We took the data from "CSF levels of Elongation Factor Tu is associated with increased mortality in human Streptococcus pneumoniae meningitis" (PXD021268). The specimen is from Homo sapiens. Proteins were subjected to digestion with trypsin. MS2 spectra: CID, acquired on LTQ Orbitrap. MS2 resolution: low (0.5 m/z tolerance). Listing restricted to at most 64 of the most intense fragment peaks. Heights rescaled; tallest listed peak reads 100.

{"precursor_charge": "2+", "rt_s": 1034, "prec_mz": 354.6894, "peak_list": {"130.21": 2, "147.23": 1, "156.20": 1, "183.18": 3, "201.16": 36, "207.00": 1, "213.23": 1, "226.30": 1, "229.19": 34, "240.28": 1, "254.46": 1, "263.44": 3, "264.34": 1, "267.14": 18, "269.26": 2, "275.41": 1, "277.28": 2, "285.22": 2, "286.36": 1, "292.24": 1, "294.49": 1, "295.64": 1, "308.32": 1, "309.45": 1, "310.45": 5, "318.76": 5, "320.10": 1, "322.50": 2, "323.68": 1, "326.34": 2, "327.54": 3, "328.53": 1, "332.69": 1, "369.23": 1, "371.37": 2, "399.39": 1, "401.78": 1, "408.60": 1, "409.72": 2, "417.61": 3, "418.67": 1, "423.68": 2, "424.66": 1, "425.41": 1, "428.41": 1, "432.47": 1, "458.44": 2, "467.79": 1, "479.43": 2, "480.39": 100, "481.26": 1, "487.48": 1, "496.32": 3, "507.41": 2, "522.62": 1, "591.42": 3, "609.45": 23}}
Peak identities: 480.39 -> y5+ | 201.16 -> a2+ | 229.19 -> b2+ or y2+ | 481.26 -> y5+ iso1
Putative peptide: EVGPPLP
Chance of being right: 65%
Alternatives: none of these, 35%
Measured neutral mass: 707.364 Da